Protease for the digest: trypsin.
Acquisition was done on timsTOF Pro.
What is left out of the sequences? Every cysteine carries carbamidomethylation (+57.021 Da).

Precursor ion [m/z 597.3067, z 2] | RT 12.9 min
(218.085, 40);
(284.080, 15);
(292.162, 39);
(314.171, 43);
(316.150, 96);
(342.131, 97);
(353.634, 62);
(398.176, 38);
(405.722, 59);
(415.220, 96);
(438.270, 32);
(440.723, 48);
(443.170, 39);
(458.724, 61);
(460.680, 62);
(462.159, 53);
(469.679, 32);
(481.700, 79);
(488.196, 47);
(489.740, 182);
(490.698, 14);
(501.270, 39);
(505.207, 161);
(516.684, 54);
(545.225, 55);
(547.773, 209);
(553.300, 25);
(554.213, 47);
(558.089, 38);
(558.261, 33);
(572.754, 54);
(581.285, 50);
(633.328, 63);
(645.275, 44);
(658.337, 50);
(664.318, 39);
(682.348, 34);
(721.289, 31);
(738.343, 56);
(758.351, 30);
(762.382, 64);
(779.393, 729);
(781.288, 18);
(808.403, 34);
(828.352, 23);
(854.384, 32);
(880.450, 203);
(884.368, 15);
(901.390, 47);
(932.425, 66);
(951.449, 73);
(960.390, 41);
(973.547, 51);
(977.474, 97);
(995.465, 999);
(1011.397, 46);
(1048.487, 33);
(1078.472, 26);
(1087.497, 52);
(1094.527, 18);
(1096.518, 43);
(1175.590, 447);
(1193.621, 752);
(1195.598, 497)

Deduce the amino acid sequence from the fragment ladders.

Charge 2+ and m/z 597.3067 put the neutral mass of the precursor at 1192.599 Da.

The y series goes from the C-terminus, and its starting value is water plus a proton (19.018):
y ion 438.270: +419.252 = unidentified residues
y ion 553.300: +115.030 = D
y ion 682.348: +129.048 = E
y ion 779.393: +97.045 = P
y ion 880.450: +101.057 = T
y ion 995.465: +115.015 = D
y ion 1094.527: +99.062 = V
Intact peptide (MH+) less the final y ion: 99.08 = V

The b-ion series, read from the N-terminus, with a start of 1.007 (one proton):
b ion 314.171: +313.164 = unidentified residues
b ion 415.220: +101.049 = T

Combined: VVDTPED[419.252 Da]. These steps give only the mass of each gap.

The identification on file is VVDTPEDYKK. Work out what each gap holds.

The gap of 419.252 is YKK, calculated 419.253.
The whole peptide comes to 1192.598 Da, against 1192.599 measured.

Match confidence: 0.99
Peak assignments: 438.270 = y3 | 553.300 = y4 | 682.348 = y5 | 779.393 = y6 | 880.450 = y7 | 440.723 = y7(2+) | 995.465 = y8 | 1094.527 = y9 | 547.773 = y9(2+) | 314.171 = b3 | 415.220 = b4 | 664.318 = y5-H2O | 977.474 = y8-H2O | 738.343 = b7-H2O | 901.390 = b8-H2O | 316.150 = internal VDT | 342.131 = internal PED